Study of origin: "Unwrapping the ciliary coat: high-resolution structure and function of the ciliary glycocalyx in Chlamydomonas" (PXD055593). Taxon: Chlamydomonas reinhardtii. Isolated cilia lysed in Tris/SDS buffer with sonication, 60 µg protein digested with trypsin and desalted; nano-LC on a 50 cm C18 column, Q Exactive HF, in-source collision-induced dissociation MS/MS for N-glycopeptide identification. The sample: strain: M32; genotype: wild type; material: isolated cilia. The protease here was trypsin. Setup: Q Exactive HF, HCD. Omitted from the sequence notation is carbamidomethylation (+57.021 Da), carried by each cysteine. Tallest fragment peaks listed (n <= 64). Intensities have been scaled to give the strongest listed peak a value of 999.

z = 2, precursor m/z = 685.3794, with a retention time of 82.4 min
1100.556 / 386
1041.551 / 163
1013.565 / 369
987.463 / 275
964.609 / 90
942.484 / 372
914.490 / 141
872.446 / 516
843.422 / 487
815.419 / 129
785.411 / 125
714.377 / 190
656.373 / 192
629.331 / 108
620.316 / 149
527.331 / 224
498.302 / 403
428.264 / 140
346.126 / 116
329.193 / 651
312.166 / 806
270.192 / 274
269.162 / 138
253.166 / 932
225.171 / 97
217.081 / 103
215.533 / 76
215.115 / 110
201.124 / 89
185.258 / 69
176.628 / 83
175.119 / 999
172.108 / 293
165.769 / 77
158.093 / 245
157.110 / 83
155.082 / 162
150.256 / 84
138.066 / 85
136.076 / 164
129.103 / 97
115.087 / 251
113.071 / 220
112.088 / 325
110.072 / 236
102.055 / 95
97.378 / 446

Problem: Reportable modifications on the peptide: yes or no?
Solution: Negative.

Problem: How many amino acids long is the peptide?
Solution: A total of 12 residues.

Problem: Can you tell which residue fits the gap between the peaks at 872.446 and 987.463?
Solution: The difference is 115.017, which corresponds to aspartate (D), residue mass 115.027.

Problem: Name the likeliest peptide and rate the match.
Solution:
#1 LRLDSEEVVPGR - very strong, 99%

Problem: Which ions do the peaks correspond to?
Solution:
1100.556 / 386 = y10
1041.551 / 163 = b9
1013.565 / 369 = a9
987.463 / 275 = y9
964.609 / 90 = none
942.484 / 372 = b8
914.490 / 141 = a8
872.446 / 516 = y8
843.422 / 487 = b7
815.419 / 129 = a7
785.411 / 125 = y7
714.377 / 190 = b6
656.373 / 192 = y6
629.331 / 108 = none
620.316 / 149 = y11-NH3++
527.331 / 224 = y5
498.302 / 403 = b4
428.264 / 140 = y4
346.126 / 116 = internal SEE
329.193 / 651 = y3
312.166 / 806 = y3-NH3
270.192 / 274 = b2
269.162 / 138 = none
253.166 / 932 = b2-NH3
225.171 / 97 = none
217.081 / 103 = internal SE
215.533 / 76 = none
215.115 / 110 = y2-NH3
201.124 / 89 = none
185.258 / 69 = none
176.628 / 83 = none
175.119 / 999 = y1
172.108 / 293 = none
165.769 / 77 = none
158.093 / 245 = y1-NH3
157.110 / 83 = y1-H2O
155.082 / 162 = internal PG
150.256 / 84 = none
138.066 / 85 = none
136.076 / 164 = none
129.103 / 97 = none
115.087 / 251 = none
113.071 / 220 = none
112.088 / 325 = immonium R-NH3
110.072 / 236 = none
102.055 / 95 = immonium E
97.378 / 446 = none

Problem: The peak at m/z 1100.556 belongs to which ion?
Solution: The peak at m/z 1100.556 is the ion y10, which here means the last 10 residues (LDSEEVVPGR), charge 1+.